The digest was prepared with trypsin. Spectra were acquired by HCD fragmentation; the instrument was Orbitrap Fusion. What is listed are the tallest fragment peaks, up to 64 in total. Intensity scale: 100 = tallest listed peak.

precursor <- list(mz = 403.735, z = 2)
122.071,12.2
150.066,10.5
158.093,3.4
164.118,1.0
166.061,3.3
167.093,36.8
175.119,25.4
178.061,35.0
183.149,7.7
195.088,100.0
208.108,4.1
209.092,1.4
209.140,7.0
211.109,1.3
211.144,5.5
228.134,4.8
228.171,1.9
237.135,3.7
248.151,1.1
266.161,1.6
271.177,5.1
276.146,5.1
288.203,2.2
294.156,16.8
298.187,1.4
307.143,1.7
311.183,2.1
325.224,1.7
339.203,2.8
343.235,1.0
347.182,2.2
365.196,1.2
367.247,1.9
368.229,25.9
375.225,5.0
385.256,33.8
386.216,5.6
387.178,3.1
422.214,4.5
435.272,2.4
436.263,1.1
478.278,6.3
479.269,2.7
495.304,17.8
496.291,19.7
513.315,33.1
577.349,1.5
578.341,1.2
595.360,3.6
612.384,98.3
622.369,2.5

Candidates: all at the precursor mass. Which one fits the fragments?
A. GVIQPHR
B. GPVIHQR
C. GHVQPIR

C: GHVQPIR.

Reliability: almost certain, 99%
Identified fragments: 175.119 (y1), 288.203 (y2), 385.256 (y3), 513.315 (y4), 612.384 (y5), 375.225 (y6++), 195.088 (b2), 294.156 (b3), 422.214 (b4), 158.093 (y1-NH3), 271.177 (y2-NH3), 367.247 (y3-H2O), 368.229 (y3-NH3), 495.304 (y4-H2O), 496.291 (y4-NH3), 595.360 (y5-NH3), 276.146 (b3-H2O), 167.093 (a2), 266.161 (a3), 183.149 (PI-CO internal), 209.140 (HV-CO internal), 211.144 (PI internal), 228.134 (VQ internal), 237.135 (HV internal), 339.203 (QPI internal), 365.196 (HVQ internal)